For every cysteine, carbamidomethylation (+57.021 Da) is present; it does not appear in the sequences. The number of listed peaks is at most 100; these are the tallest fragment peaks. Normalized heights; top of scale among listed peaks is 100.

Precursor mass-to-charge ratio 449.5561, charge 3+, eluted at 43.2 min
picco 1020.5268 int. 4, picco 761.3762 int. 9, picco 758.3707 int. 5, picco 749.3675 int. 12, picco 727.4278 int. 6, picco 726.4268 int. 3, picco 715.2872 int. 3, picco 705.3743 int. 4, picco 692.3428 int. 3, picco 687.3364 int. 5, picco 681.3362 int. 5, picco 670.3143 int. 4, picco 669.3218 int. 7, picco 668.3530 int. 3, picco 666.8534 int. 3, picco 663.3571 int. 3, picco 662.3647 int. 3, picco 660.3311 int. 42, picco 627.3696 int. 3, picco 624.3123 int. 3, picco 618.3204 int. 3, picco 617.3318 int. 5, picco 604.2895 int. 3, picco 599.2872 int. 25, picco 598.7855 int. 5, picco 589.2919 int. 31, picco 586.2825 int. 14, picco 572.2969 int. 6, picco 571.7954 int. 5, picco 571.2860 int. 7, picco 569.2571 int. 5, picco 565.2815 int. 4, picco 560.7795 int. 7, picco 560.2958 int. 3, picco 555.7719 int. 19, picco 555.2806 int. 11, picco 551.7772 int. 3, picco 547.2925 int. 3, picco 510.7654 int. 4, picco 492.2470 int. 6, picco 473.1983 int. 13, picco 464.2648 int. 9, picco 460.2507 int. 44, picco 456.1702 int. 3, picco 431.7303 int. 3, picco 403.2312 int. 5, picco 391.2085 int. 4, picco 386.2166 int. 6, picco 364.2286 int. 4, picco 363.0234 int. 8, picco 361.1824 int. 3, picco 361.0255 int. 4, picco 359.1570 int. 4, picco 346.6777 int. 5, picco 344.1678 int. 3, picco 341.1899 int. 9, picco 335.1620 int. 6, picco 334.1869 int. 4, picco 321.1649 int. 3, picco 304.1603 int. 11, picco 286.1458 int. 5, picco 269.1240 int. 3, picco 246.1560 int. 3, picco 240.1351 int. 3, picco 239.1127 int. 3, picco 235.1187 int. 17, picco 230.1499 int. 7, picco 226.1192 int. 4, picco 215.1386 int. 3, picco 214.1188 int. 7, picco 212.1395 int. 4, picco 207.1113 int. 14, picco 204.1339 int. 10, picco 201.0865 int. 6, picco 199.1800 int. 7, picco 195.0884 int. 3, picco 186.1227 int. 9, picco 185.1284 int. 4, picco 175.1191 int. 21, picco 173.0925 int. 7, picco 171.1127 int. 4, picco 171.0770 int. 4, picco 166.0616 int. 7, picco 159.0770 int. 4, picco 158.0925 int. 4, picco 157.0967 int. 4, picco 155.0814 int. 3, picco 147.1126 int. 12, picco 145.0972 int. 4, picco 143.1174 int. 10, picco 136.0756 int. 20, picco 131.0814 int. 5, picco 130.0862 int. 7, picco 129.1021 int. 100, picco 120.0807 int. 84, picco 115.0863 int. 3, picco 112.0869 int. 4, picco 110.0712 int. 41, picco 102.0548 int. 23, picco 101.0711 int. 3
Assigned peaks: y1 +R 175.1191, y2 +E 304.1603, y3 +V 403.2312, y4 +G 460.2507, y5 +E 589.2919, y6 +A 660.3311, y7 +T 761.3762, b3 +DKD 359.1570, b4 +N 473.1983, b5 +L 586.2825, b6 +T 687.3364, b6²⁺ 344.1678, b7 +A 758.3707, y1-NH3 158.0925, y2-H2O 286.1458, y5-H2O 571.2860, b2-H2O 226.1192, b3-H2O²⁺ 171.0770, b4-NH3 456.1702, b5-NH3 569.2571, b6-H2O 669.3218, b6-NH3 670.3143, b6-H2O²⁺ 335.1620, immonium E 102.0548, immonium R-NH3 112.0869
Potential peptides: {"DKDNLTAEGVER": "98%"}
Mods: none
Formula: C54H91N17O23
Matched intensity: 30%
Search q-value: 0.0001
Stretches of unproven order: D1-D3
Probably co-isolated: TKPHVNVGTIGHVDHGK, 4+, precursor 449.74. Ions: y1 147.1126, y2 204.1339, b2 230.1499, y3 341.1899, b4 464.2648, y6 692.3428, y7 749.3675, y10 1020.5268

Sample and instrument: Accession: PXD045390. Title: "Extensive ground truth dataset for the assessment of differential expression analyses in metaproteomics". Protein digestion was performed with trypsin. Mass spectrometer: Orbitrap Exploris 480. Fragmentation method: HCD.